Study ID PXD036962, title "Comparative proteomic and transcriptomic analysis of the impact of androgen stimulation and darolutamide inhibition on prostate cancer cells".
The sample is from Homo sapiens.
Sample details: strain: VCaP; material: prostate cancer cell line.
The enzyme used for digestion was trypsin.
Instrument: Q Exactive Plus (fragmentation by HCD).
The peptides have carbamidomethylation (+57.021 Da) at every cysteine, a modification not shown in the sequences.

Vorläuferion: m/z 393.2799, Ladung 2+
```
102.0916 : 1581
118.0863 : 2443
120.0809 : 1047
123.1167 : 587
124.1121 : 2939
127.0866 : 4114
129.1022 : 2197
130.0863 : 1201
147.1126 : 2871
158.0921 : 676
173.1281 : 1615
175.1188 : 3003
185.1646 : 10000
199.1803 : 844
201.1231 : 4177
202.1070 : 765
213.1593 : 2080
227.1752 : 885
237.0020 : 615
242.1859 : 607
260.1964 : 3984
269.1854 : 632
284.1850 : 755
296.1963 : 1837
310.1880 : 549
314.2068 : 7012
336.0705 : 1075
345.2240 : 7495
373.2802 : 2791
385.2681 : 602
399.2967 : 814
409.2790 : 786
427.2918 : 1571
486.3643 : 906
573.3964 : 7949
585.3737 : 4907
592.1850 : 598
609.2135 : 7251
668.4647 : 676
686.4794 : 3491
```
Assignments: 129.10 is y1-18, 130.09 is y1-17, 147.11 is y1, 185.16 is a2, 213.16 is b2, 242.19 is y2-18, 260.20 is y2, 296.20 is internal LSI-18, 314.21 is internal LSI, 373.28 is y3, 427.29 is internal LSIL, 486.36 is y4, 573.40 is y5, 668.46 is y6-18, 686.48 is y6
Putative peptide: VLSILLK
Chance of being right: 95%
Molecular formula: C38H72N8O9; Calculated mass: 784.5422 Da; Backbone bonds with an ion: 6 of 6; Order not shown by the fragments: none